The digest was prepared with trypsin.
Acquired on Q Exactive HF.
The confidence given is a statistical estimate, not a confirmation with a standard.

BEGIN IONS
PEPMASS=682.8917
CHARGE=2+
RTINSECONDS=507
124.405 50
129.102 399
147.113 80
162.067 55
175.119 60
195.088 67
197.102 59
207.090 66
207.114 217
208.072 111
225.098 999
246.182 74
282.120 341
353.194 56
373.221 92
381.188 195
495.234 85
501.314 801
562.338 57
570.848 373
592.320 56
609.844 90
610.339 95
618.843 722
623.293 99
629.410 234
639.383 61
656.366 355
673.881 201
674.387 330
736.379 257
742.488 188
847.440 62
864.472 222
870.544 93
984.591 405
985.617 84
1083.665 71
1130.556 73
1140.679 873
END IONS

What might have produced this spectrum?
SHGVNQLKPTRK 0.99

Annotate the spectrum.
129.102: y1-H2O
147.113: y1
195.088: int. HG
197.102: a2
207.090: b2-H2O
225.098: b2
282.120: b3
353.194: a4
381.188: b4
495.234: b5
501.314: y4
562.338: y10-NH3++
570.848: y10++
609.844: b11++
623.293: b6
629.410: y5
639.383: y11++
673.881: precursor-H2O++
674.387: precursor-NH3++
736.379: b7
742.488: y6
847.440: b8-NH3
864.472: b8
870.544: y7
984.591: y8
1083.665: y9
1140.679: y10

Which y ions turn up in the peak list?
y1, y4, y5, y6, y7, y8, y9, y10 and y11.

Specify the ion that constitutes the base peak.
Ion b2 is the peak at m/z 225.098: the first 2 residues (SH), charge 1+.

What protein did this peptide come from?
Ribosomal protein L15 (100115408, A0A7M7R3L3), residues 86 to 97.